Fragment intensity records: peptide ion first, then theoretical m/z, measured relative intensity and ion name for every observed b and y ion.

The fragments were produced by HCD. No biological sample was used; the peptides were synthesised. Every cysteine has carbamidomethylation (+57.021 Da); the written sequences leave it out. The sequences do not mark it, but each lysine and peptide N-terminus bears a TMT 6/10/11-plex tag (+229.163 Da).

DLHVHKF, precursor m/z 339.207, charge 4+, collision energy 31
166.086 19 y1
277.827 4 b5(3+)
298.174 17 b3(2+)
299.515 3 y5(3+)
330.705 12 y3(2+)
345.197 100 b1
347.708 3 b4(2+)
380.239 4 y4(2+)
416.237 2 b5(2+)
448.769 5 y5(2+)
458.281 46 b2
523.344 32 y2
595.340 55 b3
660.403 16 y3
694.409 24 b4
759.471 3 y4

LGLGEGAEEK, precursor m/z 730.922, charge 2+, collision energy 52
343.254 85 b1
376.276 29 y1
400.276 100 b2
505.318 11 y2
513.360 21 b3
570.381 15 b4
634.361 3 y3
699.424 11 b5
705.398 1 y4
756.445 10 b6
762.419 3 y5
827.482 2 b7

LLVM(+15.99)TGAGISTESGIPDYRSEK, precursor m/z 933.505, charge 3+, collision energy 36
343.254 47 b1
374.729 3 y4(2+)
376.276 18 y1
456.261 100 y5(2+)
456.338 47 b2
505.318 3 y2
555.407 34 b3
562.301 11 y7(2+)
592.350 11 y3
647.354 5 y9(2+)
690.870 13 y10(2+)
702.442 5 b4
755.391 8 y11(2+)
803.490 3 b5
805.915 3 y12(2+)
849.431 8 y13(2+)
860.511 3 b6
905.973 3 y14(2+)
911.515 29 y5
931.548 5 b7
970.002 5 y16(2+)
988.570 8 b8
998.513 16 y17(2+)
1049.037 8 y18(2+)
1101.654 5 b9
1122.554 3 y19(2+)
1123.594 29 y7
1293.700 5 y9
1380.732 5 y10